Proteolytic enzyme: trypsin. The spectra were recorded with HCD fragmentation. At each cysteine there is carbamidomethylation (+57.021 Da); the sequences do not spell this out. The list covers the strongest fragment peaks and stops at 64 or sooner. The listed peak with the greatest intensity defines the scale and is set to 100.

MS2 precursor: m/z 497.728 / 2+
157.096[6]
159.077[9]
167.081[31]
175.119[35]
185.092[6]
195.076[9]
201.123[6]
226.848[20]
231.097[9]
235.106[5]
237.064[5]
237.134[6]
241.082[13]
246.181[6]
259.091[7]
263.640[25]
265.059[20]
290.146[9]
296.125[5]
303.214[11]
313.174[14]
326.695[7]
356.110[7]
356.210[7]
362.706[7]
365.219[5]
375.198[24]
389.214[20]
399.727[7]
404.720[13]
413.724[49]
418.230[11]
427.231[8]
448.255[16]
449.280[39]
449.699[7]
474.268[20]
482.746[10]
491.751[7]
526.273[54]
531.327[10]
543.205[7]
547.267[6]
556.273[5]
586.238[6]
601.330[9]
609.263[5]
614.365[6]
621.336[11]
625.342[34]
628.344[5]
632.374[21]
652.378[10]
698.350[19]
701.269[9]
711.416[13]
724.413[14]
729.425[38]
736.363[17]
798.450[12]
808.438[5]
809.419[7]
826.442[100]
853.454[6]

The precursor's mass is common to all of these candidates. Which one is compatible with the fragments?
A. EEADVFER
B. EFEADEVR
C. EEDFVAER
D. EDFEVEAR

EEDFVAER, listed as C.

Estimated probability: 0.99
What each peak is: 175.119 is y1; 231.097 is a2; 241.082 is b2-H2O; 259.091 is b2; 356.110 is b3-H2O; 375.198 is y3; 474.268 is y4; 621.336 is y5; 736.363 is y6